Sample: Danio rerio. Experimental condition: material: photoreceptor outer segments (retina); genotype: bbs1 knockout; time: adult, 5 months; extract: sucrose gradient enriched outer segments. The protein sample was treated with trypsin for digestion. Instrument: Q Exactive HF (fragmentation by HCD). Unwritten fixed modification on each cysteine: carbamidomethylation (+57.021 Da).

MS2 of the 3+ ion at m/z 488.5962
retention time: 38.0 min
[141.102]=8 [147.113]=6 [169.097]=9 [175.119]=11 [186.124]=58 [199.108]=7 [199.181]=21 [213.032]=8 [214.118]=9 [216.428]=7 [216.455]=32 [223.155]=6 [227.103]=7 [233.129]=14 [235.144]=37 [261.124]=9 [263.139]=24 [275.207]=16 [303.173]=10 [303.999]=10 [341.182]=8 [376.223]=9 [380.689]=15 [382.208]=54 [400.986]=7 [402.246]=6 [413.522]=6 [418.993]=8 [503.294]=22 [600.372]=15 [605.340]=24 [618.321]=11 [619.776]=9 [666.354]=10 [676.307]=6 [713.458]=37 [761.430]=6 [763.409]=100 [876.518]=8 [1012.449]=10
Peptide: HIVSHEGVPGLYR (90%)
Elemental formula: C66H102N20O18; Precursor error: -0.9 ppm; Protein: Calcium-binding mitochondrial carrier protein SCaMC-3b (slc25a23b, Q5PNM8); Position in protein: 438-450; Protein's organism: Danio rerio; Observed mass: 1462.767 Da
Annotation:
y1 175.119
a2 223.155
y5++ 303.173
b7++ 380.689
y5 605.340
y7 761.430